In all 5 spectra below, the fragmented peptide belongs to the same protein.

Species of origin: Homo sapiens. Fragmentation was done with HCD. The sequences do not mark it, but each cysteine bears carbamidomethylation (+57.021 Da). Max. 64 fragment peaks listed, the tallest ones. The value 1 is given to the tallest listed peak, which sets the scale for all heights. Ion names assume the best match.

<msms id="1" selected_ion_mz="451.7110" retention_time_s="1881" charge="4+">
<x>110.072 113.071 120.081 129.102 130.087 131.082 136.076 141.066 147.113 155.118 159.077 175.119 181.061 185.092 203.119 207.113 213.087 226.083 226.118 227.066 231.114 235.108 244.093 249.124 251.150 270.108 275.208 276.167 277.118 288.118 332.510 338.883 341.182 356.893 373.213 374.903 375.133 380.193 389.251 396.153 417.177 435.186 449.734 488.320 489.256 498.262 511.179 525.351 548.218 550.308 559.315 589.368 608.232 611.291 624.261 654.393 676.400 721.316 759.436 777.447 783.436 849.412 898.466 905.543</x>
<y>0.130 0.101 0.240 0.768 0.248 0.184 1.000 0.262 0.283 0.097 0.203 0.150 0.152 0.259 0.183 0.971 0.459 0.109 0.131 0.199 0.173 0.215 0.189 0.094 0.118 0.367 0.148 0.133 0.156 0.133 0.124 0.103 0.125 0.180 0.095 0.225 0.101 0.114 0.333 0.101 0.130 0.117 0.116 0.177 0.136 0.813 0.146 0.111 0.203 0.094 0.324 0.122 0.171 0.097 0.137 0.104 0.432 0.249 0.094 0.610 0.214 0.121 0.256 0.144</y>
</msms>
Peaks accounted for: 110.07 = immonium H, 120.08 = immonium F, 129.10 = y1-H2O, 130.09 = y1-NH3, 131.08 = a2, 141.07 = b2-H2O, 147.11 = y1, 159.08 = b2, 270.11 = b3-H2O, 275.21 = y2, 288.12 = b3, 332.51 = y8+++, 375.13 = int(MQD), 380.19 = int(EHL), 396.15 = int(EEH), 417.18 = b4-H2O, 435.19 = b4, 449.73 = y7++, 489.26 = y8-H2O++, 498.26 = y8++, 511.18 = int(DEEH), 525.35 = y4, 548.22 = b5-H2O, 608.23 = int(PDEEH), 611.29 = y10-NH3++, 654.39 = y5, 721.32 = int(PDEEHL), 783.44 = y6, 898.47 = y7
Possible sequences: {"GTEFMQDPDEEHLKK": "99%"}

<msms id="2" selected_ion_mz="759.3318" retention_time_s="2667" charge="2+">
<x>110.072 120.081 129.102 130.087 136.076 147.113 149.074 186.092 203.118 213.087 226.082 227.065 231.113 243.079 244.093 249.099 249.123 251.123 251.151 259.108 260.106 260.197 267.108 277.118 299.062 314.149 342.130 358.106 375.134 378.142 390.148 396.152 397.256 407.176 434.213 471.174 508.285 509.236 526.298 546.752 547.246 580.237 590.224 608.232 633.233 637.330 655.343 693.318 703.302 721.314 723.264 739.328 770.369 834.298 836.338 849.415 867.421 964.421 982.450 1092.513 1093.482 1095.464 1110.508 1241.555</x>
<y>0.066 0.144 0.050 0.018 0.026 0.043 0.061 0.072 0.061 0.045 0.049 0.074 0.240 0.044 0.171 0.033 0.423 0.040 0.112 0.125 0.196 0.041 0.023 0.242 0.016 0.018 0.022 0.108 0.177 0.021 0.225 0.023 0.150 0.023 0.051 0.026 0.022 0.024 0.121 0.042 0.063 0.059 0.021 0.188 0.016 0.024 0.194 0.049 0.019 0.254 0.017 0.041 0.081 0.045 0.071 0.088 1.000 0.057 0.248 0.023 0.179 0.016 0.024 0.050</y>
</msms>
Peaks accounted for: 110.07 = immonium H, 120.08 = immonium F, 129.10 = y1-H2O, 130.09 = y1-NH3, 147.11 = y1, 213.09 = int(DP), 244.09 = int(QD), 249.10 = int(EH-H2O), 249.12 = a2, 251.15 = int(HL), 259.11 = b2-H2O, 260.11 = int(MQ), 260.20 = y2, 267.11 = int(EH), 277.12 = b2, 342.13 = int(PDE), 375.13 = int(MQD), 378.14 = int(EEH-H2O), 390.15 = b3-H2O, 396.15 = int(EEH), 397.26 = y3, 407.18 = int(FMQ), 434.21 = y7++, 471.17 = int(PDEE), 508.29 = y4-H2O, 509.24 = int(EEHL), 526.30 = y4, 546.75 = y9-H2O++, 547.25 = y9-NH3++, 608.23 = int(PDEEH), 633.23 = b5-H2O, 637.33 = y5-H2O, 655.34 = y5, 721.31 = int(PDEEHL), 770.37 = y6, 849.42 = y7-H2O, 867.42 = y7, 982.45 = y8, 1093.48 = y9-NH3, 1110.51 = y9, 1241.56 = y10
Possible sequences: {"EFMQDPDEEHLK": "99%"}

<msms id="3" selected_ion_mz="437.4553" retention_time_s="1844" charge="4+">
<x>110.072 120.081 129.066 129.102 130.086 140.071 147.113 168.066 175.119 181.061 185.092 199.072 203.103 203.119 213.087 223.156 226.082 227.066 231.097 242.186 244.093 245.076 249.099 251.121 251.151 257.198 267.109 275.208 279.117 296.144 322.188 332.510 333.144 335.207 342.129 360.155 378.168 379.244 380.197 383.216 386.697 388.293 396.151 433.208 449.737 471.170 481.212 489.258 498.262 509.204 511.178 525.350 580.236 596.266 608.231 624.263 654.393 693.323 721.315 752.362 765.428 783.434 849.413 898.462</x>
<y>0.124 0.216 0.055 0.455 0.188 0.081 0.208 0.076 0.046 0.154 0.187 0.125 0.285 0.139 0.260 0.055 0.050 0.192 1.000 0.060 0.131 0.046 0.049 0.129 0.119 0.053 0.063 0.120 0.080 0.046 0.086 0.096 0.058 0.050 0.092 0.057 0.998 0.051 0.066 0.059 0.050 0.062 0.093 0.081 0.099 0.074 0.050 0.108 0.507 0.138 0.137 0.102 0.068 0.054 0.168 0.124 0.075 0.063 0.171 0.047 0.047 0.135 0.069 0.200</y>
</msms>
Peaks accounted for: 110.07 = immonium H, 120.08 = immonium F, 129.10 = y1-H2O, 130.09 = y1-NH3, 147.11 = y1, 203.10 = a2, 213.09 = b2-H2O, 223.16 = int(HL-CO), 227.07 = int(DE-H2O), 231.10 = b2, 242.19 = int(LK), 244.09 = int(QD), 245.08 = int(DE), 249.10 = int(EH-H2O), 251.12 = int(FM-CO), 251.15 = int(HL), 257.20 = y2-H2O, 267.11 = int(EH), 275.21 = y2, 279.12 = int(FM), 332.51 = y8+++, 342.13 = int(PDE), 360.16 = b3-H2O, 378.17 = b3, 379.24 = int(HLK), 383.22 = y6-H2O++, 388.29 = y3, 396.15 = int(EEH), 449.74 = y7++, 471.17 = int(PDEE), 481.21 = a4, 489.26 = y8-H2O++, 498.26 = y8++, 509.20 = b4, 511.18 = int(DEEH), 525.35 = y4, 608.23 = int(PDEEH), 654.39 = y5, 721.32 = int(PDEEHL), 765.43 = y6-H2O, 783.43 = y6, 898.46 = y7
Possible sequences: {"TEFMQDPDEEHLKK": "99%"}

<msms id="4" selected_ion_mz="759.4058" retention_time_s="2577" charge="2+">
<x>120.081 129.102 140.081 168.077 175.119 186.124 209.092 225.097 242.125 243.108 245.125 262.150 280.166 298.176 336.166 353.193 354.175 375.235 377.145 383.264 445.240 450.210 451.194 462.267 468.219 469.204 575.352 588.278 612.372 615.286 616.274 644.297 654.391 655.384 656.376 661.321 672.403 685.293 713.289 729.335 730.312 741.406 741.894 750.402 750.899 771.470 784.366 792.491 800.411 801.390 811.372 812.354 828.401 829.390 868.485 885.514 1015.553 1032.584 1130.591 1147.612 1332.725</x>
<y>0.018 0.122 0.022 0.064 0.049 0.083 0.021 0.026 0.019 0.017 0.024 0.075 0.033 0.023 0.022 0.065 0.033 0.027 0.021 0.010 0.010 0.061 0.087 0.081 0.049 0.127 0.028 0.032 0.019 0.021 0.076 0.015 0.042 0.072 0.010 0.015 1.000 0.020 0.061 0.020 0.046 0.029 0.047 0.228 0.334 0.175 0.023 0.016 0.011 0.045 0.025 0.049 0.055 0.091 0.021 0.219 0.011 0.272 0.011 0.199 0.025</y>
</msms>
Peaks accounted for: 120.08 = immonium F, 168.08 = b2-H2O, 175.12 = y1, 186.12 = int(GK), 225.10 = b3-H2O, 243.11 = b3, 245.13 = y2-NH3, 262.15 = y2, 280.17 = int(PLS-H2O), 298.18 = int(PLS), 353.19 = b4-H2O, 354.18 = b4-NH3, 375.24 = y3, 377.15 = int(DFN), 445.24 = y4-NH3, 462.27 = y4, 468.22 = b5-H2O, 469.20 = b5-NH3, 575.35 = y5, 615.29 = b6-H2O, 616.27 = b6-NH3, 654.39 = y6-H2O, 672.40 = y6, 729.34 = b7-H2O, 730.31 = b7-NH3, 750.40 = parent-H2O++, 750.90 = parent-NH3++, 771.47 = y7, 828.40 = b8-H2O, 829.39 = b8-NH3, 868.49 = y8-NH3, 885.51 = y8, 1015.55 = y9-NH3, 1032.58 = y9, 1130.59 = y10-NH3, 1147.61 = y10, 1332.73 = y12
Possible sequences: {"QGGKDFNVPLSISR": "99%"}

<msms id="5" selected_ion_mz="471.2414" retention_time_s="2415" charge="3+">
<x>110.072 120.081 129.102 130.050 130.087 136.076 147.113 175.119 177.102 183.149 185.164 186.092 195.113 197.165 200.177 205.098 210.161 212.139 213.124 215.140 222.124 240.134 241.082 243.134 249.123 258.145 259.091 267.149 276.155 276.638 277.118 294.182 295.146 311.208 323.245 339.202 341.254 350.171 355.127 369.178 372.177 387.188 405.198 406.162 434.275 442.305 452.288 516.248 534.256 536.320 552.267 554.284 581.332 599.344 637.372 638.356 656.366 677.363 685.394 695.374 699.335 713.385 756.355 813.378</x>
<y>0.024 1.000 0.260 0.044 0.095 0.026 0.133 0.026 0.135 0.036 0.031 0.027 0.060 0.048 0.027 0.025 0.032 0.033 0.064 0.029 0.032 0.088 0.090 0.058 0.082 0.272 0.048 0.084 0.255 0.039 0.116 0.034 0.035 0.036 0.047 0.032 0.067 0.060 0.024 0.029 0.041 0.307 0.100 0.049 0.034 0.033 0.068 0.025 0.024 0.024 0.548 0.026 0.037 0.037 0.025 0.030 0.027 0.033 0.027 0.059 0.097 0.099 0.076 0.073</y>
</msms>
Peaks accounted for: 120.08 = immonium F, 129.10 = y1-H2O, 130.09 = y1-NH3, 147.11 = y1, 177.10 = int(GF-CO), 200.18 = a2, 205.10 = int(GF), 210.16 = b2-H2O, 215.14 = int(LE-CO), 241.08 = int(EE-H2O), 243.13 = int(LE), 249.12 = int(FE-CO), 258.15 = y2-H2O, 259.09 = int(EE), 267.15 = int(FF-CO), 276.16 = y2, 276.64 = y4++, 277.12 = int(FE), 295.15 = int(FF), 323.25 = b3-H2O, 341.25 = b3, 350.17 = y5++, 372.18 = int(LEE), 387.19 = y3-H2O, 405.20 = y3, 406.16 = int(FEE), 452.29 = b4-H2O, 534.26 = y4-H2O, 552.27 = y4, 581.33 = b5-H2O, 599.34 = b5, 638.36 = b6-H2O, 656.37 = b6, 695.37 = b7-H2O, 699.34 = y5, 713.39 = b7, 756.36 = y6, 813.38 = y7
Possible sequences: {"KVLEEGGFFEEK": "99%"}

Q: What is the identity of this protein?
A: PDZ and LIM domain protein 7 (PDLIM7, Q9NR12).

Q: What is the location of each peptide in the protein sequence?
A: QGGKDFNVPLSISR (19-32), GTEFMQDPDEEHLKK (175-189), TEFMQDPDEEHLKK (176-189), EFMQDPDEEHLK (177-188), KVLEEGGFFEEK (313-324).

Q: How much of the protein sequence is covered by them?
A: 41 of 457 residues covered (9%).